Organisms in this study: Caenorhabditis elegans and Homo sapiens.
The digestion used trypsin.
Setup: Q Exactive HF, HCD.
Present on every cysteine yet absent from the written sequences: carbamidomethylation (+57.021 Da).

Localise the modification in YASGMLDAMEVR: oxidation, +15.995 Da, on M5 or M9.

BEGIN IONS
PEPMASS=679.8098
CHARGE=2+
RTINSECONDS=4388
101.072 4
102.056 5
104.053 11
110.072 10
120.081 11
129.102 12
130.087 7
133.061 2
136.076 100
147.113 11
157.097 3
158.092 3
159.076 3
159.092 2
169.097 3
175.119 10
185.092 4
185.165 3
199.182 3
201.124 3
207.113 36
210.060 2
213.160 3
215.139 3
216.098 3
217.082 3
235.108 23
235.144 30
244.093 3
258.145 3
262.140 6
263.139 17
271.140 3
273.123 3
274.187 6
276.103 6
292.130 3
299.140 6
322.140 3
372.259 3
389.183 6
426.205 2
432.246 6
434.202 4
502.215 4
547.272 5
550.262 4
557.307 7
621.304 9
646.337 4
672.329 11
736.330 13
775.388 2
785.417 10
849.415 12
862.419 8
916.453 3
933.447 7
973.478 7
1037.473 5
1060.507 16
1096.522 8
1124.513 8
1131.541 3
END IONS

Putting the modification on M9 matches y5 at 621.304, y6 at 736.330 and y7 at 849.415; putting it on M5 does not. Modified at M9: YASGMLDAM(+15.99)EVR.

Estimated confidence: secure
Fragment ions:
102.056	Imm-E
104.053	Imm-M
136.076	Imm-Y
158.092	y1-NH3
159.076	int. AS
175.119	y1
207.113	a2
216.098	int. ASG
235.108	b2
274.187	y2
276.103	int. SGM
322.140	b3
389.183	int. SGML
550.262	y4
557.307	y5-CH4SO
621.304	y5
672.329	y6-CH4SO
736.330	y6
785.417	y7-CH4SO
849.415	y7
916.453	y8-CH4SO
973.478	y9-CH4SO
1037.473	y9
1060.507	y10-CH4SO
1124.513	y10
1131.541	y11-CH4SO
Probably co-isolated: VYYASEVDAVDK [z=2] - y1 147.113, y2 262.140, b2 263.139, b3 426.205, y4 432.246, y5 547.272, y6 646.337, y7 775.388, y8 862.419, y9 933.447, y10 1096.522